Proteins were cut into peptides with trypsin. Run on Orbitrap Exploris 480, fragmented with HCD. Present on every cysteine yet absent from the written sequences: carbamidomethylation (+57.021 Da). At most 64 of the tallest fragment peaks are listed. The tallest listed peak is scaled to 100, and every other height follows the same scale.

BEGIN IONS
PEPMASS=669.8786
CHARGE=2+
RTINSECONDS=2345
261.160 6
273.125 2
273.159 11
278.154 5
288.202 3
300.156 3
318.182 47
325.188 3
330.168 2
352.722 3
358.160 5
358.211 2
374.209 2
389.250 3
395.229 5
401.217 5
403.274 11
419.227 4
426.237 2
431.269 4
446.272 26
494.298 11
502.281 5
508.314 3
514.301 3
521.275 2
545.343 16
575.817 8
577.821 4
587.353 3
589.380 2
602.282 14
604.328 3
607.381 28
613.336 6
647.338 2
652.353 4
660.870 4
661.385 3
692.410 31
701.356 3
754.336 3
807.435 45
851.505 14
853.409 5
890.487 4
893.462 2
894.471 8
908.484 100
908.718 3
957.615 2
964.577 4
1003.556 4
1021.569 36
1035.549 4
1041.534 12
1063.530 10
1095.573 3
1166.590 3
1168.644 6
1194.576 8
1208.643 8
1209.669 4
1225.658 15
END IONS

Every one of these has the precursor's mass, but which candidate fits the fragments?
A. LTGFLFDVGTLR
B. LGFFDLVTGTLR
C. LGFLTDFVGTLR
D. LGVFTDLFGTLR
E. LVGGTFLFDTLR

Result: C, LGFLTDFVGTLR.

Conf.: 0.90
Ion assignments: 288.202 y2 +LR | 389.250 y3 +T | 446.272 y4 +G | 545.343 y5 +V | 692.410 y6 +F | 807.435 y7 +D | 908.484 y8 +T | 1021.569 y9 +L | 1168.644 y10 +F | 1225.658 y11 +G | 613.336 y11++ | 318.182 b3 +LGF | 431.269 b4 +L | 647.338 b6 +TD | 1003.556 y9-H2O | 502.281 y9-H2O++ | 575.817 y10-H2O++ | 1208.643 y11-NH3 | 604.328 y11-H2O++ | 514.301 b5-H2O | 660.870 precursor-H2O++ | 261.160 FL internal | 330.168 LTD internal | 419.227 GFLT internal